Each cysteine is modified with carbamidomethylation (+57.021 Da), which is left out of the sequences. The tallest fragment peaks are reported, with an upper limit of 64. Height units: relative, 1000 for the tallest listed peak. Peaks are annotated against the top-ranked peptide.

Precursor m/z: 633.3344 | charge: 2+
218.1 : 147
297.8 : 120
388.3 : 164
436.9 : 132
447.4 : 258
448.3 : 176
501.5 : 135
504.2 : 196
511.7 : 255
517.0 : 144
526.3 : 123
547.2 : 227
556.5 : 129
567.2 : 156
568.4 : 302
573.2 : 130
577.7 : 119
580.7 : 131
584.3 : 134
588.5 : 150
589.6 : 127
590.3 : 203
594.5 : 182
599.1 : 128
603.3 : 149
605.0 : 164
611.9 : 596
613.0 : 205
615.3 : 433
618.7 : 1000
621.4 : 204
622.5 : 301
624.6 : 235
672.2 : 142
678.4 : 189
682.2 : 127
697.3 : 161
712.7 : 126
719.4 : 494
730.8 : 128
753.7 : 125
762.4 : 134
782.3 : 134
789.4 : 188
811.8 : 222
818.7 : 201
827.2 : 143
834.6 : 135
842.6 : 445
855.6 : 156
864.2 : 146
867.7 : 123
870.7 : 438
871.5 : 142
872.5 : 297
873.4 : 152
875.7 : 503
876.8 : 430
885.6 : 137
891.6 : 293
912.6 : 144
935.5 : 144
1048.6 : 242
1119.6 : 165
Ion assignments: 218.1 is y2 +AK | 388.3 is y4 +GI | 501.5 is y5 +L | 588.5 is y6 +S | 719.4 is y7 +M | 818.7 is y8 +V | 875.7 is y9 +G | 568.4 is y11++ +IM[+15.9949] | 547.2 is b5 | 678.4 is b6 +M | 935.5 is b9 +SLG | 1048.6 is b10 +I | 1119.6 is b11 +A | 624.6 is p-H2O++
Candidates, best first:
* [+43.0058]-SIM[+15.9949]GVMSLGIAK: 90%
Modifications: carbamylation on the N-terminus and oxidation on M3; Elemental formula: C53H96N14O17S2; Bonds covered: 10 of 11; Species: Bacillus subtilis

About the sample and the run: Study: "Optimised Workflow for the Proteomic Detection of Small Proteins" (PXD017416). The biological material was derived from Bacillus subtilis subsp. subtilis str. 168. Experimental condition: strain: 168 trp+; material: cells; extract: Lys-C digest; method: LTQ Orbitrap Elite, CID. How were the ions fragmented? By CID. The fragment scans are low resolution (about ±0.5 m/z).